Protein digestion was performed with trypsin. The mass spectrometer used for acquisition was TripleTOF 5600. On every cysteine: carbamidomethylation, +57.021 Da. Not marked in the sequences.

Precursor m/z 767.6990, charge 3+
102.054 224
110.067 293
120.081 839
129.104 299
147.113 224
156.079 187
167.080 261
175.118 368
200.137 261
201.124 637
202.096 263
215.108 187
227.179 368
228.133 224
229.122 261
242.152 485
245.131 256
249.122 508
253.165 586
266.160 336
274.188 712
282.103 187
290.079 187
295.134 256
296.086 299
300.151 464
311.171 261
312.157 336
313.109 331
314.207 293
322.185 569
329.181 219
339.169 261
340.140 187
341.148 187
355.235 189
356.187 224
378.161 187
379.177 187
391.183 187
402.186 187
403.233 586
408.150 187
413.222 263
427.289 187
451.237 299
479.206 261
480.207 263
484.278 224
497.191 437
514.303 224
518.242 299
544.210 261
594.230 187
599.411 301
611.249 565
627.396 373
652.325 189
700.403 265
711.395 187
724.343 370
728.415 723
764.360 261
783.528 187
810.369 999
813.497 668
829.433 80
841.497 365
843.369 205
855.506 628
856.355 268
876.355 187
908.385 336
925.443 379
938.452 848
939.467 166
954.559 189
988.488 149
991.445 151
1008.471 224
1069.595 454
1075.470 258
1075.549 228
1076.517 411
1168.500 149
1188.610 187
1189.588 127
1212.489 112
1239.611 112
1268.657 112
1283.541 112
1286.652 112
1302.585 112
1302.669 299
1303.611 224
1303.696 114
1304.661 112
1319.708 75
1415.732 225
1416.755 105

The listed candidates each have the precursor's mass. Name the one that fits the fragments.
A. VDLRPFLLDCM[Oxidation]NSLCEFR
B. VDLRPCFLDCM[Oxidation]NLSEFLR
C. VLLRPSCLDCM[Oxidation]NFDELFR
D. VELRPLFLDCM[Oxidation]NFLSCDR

Option A: VDLRPFLLDCM[Oxidation]NSLCEFR. Matched b and y ions per candidate: 9 for A, 1 for B, 2 for C and 3 for D.

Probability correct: 0.99
Fragment annotation: 102.054 -> Imm-E; 120.081 -> Imm-F; 175.118 -> y(1); 322.185 -> y(2); 451.237 -> y(3); 594.230 -> y(4)-17; 611.249 -> y(4); 711.395 -> b(6)-17; 724.343 -> y(5); 728.415 -> b(6); 813.497 -> a(7); 841.497 -> b(7); 908.385 -> y(7)-17; 954.559 -> b(8); 1069.595 -> b(9)